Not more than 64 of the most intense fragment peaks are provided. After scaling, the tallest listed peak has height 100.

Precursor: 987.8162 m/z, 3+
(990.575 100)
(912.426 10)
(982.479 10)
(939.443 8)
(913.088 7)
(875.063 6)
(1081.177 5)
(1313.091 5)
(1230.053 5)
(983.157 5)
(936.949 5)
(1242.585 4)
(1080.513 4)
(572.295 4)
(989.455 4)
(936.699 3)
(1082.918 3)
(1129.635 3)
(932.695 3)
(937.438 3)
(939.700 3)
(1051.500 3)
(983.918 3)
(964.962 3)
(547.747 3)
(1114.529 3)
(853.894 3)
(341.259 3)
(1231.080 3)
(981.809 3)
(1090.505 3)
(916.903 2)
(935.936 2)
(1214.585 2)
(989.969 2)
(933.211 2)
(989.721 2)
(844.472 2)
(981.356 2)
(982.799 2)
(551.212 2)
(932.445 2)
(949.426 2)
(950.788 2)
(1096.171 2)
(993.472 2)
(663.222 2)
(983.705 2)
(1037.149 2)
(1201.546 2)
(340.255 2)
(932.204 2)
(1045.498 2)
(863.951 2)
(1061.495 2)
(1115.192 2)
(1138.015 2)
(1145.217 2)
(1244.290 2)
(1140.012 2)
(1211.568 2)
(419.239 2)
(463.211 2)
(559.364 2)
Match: LLIYGEYC(cam)SHMEHAQNTLNQLLASR (highly likely)
Theoretical neutral mass: 2960.4273 Da; Cleavages seen: 7 of 24; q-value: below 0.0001; Source protein: Guanine nucleotide exchange factor VAV2 (VAV2, P52735); Position in protein: 280-304; Protein's organism: Homo sapiens; Stretches of unproven order: E6-Q15, N16-N19, L21-R25
Fragment assignments: 912.426 is y(23) 3+; 1230.053 is y(21) 2+; 1129.635 is y(10); 981.809 is p-H2O 3+; 916.903 is b(15) 2+; 1201.546 is y(20) 2+; 340.255 is b(3); 1138.015 is b(19) 2+; 559.364 is y(5)

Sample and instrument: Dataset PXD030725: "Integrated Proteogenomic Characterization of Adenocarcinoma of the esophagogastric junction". The biological source of the sample is Homo sapiens. Sample conditions: material: esophagogastric junction tissue. Peptides were produced with trypsin as the protease. The instrument used was autoflex.